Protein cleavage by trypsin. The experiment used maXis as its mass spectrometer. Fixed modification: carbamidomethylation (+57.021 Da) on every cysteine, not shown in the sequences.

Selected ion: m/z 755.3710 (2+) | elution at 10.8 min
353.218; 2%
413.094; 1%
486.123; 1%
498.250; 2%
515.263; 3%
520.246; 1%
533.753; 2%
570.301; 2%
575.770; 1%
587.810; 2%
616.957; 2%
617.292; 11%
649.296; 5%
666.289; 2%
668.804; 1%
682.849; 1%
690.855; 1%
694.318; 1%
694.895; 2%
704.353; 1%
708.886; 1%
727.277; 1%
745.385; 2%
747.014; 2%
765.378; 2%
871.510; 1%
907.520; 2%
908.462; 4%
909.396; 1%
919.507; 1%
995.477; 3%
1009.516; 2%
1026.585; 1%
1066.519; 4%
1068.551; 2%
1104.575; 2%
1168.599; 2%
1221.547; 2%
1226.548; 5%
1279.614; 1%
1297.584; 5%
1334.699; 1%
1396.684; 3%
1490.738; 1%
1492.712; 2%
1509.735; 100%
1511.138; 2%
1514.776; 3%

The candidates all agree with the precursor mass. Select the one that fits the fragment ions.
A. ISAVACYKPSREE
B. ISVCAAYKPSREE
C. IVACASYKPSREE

The answer is C, IVACASYKPSREE. How many b and y ions match? 4 for A, 4 for B and 12 for C.

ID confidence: firm
Peak assignments:
y4	520.246
y5	617.292
y6	745.385
y7	908.462
y8	995.477
y8^2	498.250
y9	1066.519
y9^2	533.753
y10	1226.548
y11	1297.584
y11^2	649.296
b5	515.263
precursor	1509.735